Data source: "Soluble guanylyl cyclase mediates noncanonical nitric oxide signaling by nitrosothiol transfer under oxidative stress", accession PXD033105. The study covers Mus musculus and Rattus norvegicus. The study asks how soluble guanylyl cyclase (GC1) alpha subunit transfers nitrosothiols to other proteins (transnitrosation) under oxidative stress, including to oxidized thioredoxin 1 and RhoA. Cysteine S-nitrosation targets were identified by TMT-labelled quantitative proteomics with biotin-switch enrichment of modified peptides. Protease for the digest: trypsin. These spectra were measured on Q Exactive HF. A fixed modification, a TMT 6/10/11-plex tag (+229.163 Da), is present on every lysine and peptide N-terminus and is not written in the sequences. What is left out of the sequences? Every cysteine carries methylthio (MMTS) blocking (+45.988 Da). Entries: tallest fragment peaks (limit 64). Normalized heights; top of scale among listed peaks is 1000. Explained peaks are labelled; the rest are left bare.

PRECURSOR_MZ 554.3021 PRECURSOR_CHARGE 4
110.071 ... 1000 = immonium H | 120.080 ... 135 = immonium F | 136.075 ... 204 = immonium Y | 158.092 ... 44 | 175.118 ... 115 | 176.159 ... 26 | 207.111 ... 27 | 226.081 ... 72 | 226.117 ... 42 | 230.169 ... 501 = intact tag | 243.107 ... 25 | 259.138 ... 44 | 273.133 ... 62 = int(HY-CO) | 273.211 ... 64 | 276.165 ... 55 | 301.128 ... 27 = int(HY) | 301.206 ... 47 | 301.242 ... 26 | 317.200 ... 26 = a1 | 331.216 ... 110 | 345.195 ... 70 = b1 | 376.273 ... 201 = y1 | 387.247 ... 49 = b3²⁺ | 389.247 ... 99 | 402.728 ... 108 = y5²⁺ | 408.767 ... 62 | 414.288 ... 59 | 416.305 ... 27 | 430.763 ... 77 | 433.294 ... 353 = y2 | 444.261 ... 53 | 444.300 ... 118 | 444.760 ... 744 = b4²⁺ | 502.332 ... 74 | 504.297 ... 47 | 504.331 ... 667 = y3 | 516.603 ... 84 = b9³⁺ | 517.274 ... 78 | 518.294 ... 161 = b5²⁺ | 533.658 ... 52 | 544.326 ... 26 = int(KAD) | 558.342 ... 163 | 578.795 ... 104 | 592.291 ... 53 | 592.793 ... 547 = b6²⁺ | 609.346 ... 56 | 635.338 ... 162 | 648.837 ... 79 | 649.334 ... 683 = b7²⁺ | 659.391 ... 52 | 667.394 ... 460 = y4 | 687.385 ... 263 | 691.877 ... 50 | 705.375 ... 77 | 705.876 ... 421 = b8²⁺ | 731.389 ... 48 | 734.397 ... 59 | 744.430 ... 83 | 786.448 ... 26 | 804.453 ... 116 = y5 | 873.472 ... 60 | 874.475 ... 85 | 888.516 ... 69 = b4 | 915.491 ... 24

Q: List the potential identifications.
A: DKADFCIIHYAGK, 99%

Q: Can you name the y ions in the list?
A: y1, y2, y3, y4 and y5.

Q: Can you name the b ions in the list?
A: b1, b3, b4, b5, b6, b7, b8 and b9.